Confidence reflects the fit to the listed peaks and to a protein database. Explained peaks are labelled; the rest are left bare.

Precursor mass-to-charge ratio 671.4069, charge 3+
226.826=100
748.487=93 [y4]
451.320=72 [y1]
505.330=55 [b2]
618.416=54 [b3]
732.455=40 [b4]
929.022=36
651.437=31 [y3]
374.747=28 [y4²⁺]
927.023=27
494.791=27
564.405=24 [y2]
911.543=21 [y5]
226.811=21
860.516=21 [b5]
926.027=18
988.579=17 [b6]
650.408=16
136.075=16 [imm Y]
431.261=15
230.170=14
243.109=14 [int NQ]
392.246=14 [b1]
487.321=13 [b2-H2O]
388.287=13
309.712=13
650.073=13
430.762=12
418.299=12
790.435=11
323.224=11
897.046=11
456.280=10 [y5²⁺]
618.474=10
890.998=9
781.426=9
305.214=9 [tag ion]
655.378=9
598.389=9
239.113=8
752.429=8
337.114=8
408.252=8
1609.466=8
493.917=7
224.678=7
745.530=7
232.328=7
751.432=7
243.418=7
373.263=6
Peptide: (tmtpro)-SLLNQQIYPSIK(tmtpro) (firm, 99%)
Modifications: a TMTpro tag on the N-terminus and a TMTpro tag on K12
Chemical formula: C80[13C]14H156N18[15N]4O25
Precursor error: +1.3 ppm
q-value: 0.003
Neutral mass: 2011.199 Da
Residues the ladder does not order: none

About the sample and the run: The peptides come from proteins digested with trypsin. The mass spectrometer used for acquisition was Orbitrap Fusion Lumos.